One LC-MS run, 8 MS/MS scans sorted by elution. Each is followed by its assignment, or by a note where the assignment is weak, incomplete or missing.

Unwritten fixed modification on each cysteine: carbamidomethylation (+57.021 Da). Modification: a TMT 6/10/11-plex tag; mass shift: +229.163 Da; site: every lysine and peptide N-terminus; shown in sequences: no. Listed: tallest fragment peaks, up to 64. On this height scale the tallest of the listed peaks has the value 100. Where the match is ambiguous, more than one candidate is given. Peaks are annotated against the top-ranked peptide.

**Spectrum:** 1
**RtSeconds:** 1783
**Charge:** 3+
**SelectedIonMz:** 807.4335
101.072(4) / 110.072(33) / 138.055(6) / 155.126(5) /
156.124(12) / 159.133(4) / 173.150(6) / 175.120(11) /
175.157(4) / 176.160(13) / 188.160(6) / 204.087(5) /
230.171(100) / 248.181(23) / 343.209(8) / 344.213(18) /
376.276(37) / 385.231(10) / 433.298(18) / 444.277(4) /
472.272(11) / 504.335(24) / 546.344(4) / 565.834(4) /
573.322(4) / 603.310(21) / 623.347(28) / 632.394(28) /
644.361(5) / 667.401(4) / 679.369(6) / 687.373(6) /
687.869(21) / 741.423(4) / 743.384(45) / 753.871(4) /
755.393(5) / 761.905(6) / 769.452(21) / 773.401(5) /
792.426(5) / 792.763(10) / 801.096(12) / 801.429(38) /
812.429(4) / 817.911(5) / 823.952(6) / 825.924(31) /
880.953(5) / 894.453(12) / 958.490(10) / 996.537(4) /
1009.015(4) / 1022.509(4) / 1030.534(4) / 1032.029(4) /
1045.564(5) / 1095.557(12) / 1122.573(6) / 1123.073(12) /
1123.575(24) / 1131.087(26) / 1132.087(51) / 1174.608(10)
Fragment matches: y1 +K at 376.276 | y2 +Q at 504.335 | y3 +Q at 632.394 | y4 +H at 769.452 | y4²⁺ at 385.231 | y6 +FE at 1045.564 | y7 +E at 1174.608 | y9²⁺ +KD at 823.952 | b1 +N at 344.213 | b2 +Q at 472.272 | b3 +T at 573.322 | b4 +A at 644.361 | b5 +E at 773.401 | b6²⁺ +K at 565.834 | b7²⁺ +D at 623.347 | b8²⁺ +E at 687.869 | b10²⁺ +FE at 825.924 | b11²⁺ +H at 894.453 | b12²⁺ +Q at 958.490 | b13²⁺ +Q at 1022.509 | b5-H2O at 755.393 | a2 at 444.277 | p-H2O³⁺ at 801.096 | p-NH3³⁺ at 801.429 | imm(Q) at 101.072 | imm(H) at 110.072 | whole tag at 230.171
Proposed peptides: {"NQTAEKDEFEHQQK isolated at M+1": 0.99}
Modifications: only the fixed ones

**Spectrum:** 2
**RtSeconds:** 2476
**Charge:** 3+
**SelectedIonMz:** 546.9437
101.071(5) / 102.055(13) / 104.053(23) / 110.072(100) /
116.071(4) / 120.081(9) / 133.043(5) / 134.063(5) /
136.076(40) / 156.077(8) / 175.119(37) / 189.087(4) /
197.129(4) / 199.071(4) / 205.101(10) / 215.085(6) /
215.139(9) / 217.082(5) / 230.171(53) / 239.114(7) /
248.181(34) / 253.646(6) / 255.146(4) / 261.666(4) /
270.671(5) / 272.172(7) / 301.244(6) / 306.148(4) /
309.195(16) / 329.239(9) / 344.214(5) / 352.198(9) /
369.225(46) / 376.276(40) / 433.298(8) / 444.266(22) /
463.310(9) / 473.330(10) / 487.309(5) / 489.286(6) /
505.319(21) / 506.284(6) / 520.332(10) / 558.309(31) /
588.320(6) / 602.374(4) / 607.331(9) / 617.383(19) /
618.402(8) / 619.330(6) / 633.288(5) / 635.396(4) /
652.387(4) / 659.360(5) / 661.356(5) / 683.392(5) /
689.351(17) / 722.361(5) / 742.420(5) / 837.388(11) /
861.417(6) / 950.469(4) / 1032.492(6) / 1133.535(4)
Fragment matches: y1 +R at 175.119 | y2 +P at 272.172 | y3 +P at 369.225 | y4 +H at 506.284 | y4²⁺ at 253.646 | y5 +T at 607.331 | y6 +D at 722.361 | y7 +D at 837.388 | y8 +L at 950.469 | b1 +V at 329.239 | b2 +N[Deamidated] at 444.266 | b3 +N at 558.309 | b4 +M at 689.351 | b7 +LDD at 1032.492 | b8 +T at 1133.535 | y2-NH3 at 255.146 | y3-NH3 at 352.198 | a1 at 301.244 | a4 at 661.356 | int DT-CO at 189.087 | int DT-H2O at 199.071 | int DT at 217.082 | int TH at 239.114 | imm(M) at 104.053 | imm(H) at 110.072 | whole tag at 230.171
Proposed peptides: {"VN[Deamidated]NMLDDTHPPR": 0.98}
Modifications: deamidation on N2

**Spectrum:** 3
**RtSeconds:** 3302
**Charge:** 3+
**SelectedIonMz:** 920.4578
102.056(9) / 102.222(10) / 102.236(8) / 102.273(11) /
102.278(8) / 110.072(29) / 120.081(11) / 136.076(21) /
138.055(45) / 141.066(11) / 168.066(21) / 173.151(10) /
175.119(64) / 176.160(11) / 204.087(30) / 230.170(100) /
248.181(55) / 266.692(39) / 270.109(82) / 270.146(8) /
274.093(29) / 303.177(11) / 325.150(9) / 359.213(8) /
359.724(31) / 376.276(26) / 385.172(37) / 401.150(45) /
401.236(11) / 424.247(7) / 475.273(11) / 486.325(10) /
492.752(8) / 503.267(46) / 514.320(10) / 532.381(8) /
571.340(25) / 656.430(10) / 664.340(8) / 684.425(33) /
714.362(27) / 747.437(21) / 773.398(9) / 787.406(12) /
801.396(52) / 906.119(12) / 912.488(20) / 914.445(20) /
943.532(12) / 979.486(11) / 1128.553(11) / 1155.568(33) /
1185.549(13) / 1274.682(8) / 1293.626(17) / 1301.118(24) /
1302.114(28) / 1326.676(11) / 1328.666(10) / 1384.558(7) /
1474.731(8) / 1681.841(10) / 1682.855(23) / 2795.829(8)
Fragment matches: y1 +R at 175.119 | y2 +K at 532.381 | y2²⁺ at 266.692 | y4²⁺ +GE at 359.724 | y5²⁺ +E at 424.247 | y9²⁺ at 664.340 | y10 +F at 1474.731 | y11²⁺ +V at 787.406 | y15²⁺ at 979.486 | y18²⁺ +PNS at 1128.553 | b1 +E at 359.213 | b3 +GS at 503.267 | b5 +PN at 714.362 | b6 +S at 801.396 | b10 at 1185.549 | a3 at 475.273 | a6 at 773.398 | p-NH3³⁺ at 914.445 | int PAT at 270.146 | int PATD at 385.172 | imm(E) at 102.056 | imm(F) at 120.081 | imm(Y) at 136.076 | whole tag at 230.170
Proposed peptides: {"EGSPNSPATDVFSYTEEGEKR isolated at M+1": 0.99}
Modifications: only the fixed ones

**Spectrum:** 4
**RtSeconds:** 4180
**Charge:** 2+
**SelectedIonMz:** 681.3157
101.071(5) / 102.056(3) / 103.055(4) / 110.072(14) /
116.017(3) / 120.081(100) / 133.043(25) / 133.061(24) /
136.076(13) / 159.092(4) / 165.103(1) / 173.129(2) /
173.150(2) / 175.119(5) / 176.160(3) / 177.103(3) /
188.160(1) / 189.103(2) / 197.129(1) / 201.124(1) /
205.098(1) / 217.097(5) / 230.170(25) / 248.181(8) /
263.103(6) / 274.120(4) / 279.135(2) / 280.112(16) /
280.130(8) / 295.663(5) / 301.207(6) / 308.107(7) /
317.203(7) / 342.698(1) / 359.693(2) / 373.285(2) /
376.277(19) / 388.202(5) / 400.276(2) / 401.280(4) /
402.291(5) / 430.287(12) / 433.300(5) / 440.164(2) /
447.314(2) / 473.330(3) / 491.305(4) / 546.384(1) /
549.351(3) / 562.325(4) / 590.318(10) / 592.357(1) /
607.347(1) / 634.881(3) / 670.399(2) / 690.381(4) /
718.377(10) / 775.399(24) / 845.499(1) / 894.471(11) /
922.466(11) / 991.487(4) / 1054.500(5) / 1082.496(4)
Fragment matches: y1 +N at 133.061 | y2 +F at 280.130 | y3 +C at 440.164 | b1 +S at 317.203 | b2 +I at 430.287 | b3 +C at 590.318 | b4 +Q at 718.377 | b5 +G at 775.399 | b6 +F at 922.466 | b7 +C at 1082.496 | y2-NH3 at 263.103 | a2 at 402.291 | a3 at 562.325 | a4 at 690.381 | a6 at 894.471 | a7 at 1054.500 | int GF-CO at 177.103 | int GF at 205.098 | int FC-CO at 280.112 | int FC at 308.107 | imm(Q) at 101.071 | imm(F) at 120.081 | imm(C(cam)) at 133.043 | whole tag at 230.170
Proposed peptides: {"SICQGFCFN": 0.99}
Modifications: only the fixed ones

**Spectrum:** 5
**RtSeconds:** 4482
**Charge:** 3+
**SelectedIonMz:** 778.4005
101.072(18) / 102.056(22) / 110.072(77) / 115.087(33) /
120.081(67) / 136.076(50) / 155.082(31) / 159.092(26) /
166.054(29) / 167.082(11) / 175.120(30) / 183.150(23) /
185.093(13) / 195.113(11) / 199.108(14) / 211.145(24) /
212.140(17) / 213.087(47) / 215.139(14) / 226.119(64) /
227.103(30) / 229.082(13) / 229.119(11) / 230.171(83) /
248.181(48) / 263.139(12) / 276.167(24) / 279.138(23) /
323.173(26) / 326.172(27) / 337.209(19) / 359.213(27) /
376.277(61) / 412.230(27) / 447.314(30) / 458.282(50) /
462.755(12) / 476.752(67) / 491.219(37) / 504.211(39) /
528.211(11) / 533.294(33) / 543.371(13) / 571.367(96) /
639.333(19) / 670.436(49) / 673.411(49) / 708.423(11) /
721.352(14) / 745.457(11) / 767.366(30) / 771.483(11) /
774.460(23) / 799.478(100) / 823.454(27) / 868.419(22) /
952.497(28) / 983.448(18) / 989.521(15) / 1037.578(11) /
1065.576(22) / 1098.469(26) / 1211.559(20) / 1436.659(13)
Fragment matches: y1 +R at 175.120 | y2 +T at 276.167 | y6 at 721.352 | y7 +F at 868.419 | y8 +D at 983.448 | y9 +D at 1098.469 | y10 +L at 1211.559 | y12 +PQ at 1436.659 | y13²⁺ +P at 767.366 | b1 +E at 359.213 | b2 +V at 458.282 | b3 +I at 571.367 | b4 +V at 670.436 | b5 +E at 799.478 | a3 at 543.371 | a5 at 771.483 | int PPQ at 323.173 | int VEP at 326.172 | int LDDF at 491.219 | imm(Q) at 101.072 | imm(E) at 102.056 | imm(F) at 120.081 | whole tag at 230.171
Proposed peptides: {"EVIVEPPQLDDFTNTETR isolated at M+1": 0.99}
Modifications: only the fixed ones

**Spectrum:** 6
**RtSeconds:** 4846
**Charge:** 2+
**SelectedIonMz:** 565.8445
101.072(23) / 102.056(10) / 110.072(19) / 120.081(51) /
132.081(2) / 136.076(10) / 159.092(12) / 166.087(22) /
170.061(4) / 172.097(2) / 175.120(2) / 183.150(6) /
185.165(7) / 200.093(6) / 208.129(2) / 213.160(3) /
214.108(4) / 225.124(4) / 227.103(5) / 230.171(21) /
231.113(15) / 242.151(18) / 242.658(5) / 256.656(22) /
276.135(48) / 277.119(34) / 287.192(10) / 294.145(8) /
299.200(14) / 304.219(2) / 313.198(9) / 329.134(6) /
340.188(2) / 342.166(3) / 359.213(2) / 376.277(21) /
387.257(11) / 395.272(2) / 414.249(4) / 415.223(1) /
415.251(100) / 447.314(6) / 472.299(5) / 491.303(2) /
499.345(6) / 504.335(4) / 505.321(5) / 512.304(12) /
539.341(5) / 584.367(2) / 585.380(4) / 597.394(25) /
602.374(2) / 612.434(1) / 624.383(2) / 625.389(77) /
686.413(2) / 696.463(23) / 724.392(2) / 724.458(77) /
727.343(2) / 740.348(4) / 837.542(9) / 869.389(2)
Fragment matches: y1 +F at 166.087 | y2 +Q at 294.145 | b1 +G at 287.192 | b2 +Q at 415.251 | b3 +P at 512.304 | b4 +L at 625.389 | b5 +V at 724.458 | b6 +I at 837.542 | y2-H2O at 276.135 | y2-NH3 at 277.119 | a2 at 387.257 | a4 at 597.394 | a5 at 696.463 | int LV-CO at 185.165 | int LV at 213.160 | int IQ at 242.151 | imm(Q) at 101.072 | imm(F) at 120.081 | whole tag at 230.171
Proposed peptides: {"GQPLVIQF": 0.99}
Modifications: only the fixed ones

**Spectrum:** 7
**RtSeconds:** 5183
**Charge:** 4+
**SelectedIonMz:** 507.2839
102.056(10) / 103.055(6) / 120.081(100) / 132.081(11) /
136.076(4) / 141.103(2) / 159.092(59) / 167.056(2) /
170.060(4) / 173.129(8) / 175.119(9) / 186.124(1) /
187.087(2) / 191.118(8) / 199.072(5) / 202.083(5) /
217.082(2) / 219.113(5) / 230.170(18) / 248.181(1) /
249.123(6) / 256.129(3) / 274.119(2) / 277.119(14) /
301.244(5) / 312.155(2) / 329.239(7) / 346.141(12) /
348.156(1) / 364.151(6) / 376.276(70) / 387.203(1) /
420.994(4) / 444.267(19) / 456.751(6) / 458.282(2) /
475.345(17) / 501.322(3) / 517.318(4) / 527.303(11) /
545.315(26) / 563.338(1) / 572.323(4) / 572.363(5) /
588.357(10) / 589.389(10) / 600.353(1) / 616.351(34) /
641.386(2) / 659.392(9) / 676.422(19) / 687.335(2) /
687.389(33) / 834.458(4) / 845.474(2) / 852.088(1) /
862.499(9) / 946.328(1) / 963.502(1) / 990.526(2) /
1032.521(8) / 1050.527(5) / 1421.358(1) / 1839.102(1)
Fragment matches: y1 +K at 376.276 | y2 +V at 475.345 | y3 +N at 589.389 | y4 +S at 676.422 | y5 +W at 862.499 | b1 +V at 329.239 | b2 +D at 444.267 | b3 +T at 545.315 | b4 +A at 616.351 | b5 +A at 687.389 | b6 +F at 834.458 | b7 +E at 963.502 | b8 +S at 1050.527 | y3-NH3 at 572.363 | y4-NH3 at 659.392 | y5-NH3 at 845.474 | b3-H2O at 527.303 | b8-H2O at 1032.521 | a1 at 301.244 | a3 at 517.318 | a4 at 588.357 | int AF-CO at 191.118 | int DT-H2O at 199.072 | int SN at 202.083 | int DT at 217.082 | int AF at 219.113 | int FE-CO at 249.123 | int WS at 274.119 | int FE at 277.119 | int FES-H2O at 346.141 | int AFE at 348.156 | int FES at 364.151 | int SIW at 387.203 | imm(E) at 102.056 | imm(F) at 120.081 | imm(W) at 159.092 | whole tag at 230.170
Proposed peptides: {"VDTAAFESIWSNVK isolated at M+1": 0.99}
Modifications: only the fixed ones

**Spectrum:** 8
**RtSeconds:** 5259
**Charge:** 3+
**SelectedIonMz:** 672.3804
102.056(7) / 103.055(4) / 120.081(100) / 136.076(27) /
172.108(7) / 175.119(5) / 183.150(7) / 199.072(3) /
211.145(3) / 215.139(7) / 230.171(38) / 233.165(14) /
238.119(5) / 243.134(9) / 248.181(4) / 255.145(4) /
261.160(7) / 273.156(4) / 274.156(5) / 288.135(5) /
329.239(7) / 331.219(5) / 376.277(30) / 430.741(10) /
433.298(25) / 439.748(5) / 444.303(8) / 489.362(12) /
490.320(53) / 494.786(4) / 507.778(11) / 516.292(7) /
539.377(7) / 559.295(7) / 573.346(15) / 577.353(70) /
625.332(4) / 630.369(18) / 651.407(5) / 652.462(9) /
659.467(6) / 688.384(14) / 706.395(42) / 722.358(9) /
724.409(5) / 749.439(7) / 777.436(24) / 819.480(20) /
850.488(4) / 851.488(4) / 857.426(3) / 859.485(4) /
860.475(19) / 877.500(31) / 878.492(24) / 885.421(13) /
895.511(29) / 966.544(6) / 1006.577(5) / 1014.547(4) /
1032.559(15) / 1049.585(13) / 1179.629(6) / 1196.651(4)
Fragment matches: y1 +K at 376.277 | y2 +I at 489.362 | y4 +GI at 659.467 | b1 +V at 329.239 | b3 +DD at 559.295 | b4 +Y at 722.358 | b5 +Y at 885.421 | y11-NH3²⁺ at 777.436 | a5 at 857.426 | imm(Y) at 136.076 | whole tag at 230.171
Proposed peptides: {"VDDYYPILM[Oxidation]GIIK isolated at M+1": 0.80, "VDDYYP[Oxidation]ILMGIIK isolated at M+1": 0.05}
The doubt is over which residue is modified.

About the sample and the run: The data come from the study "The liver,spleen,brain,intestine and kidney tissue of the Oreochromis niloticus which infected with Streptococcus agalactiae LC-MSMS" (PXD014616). The sample was prepared from Oreochromis niloticus niloticus. Sample conditions: fraction: 5. Proteins were digested with trypsin. For these measurements the instrument was Q Exactive and fragmentation was done by HCD.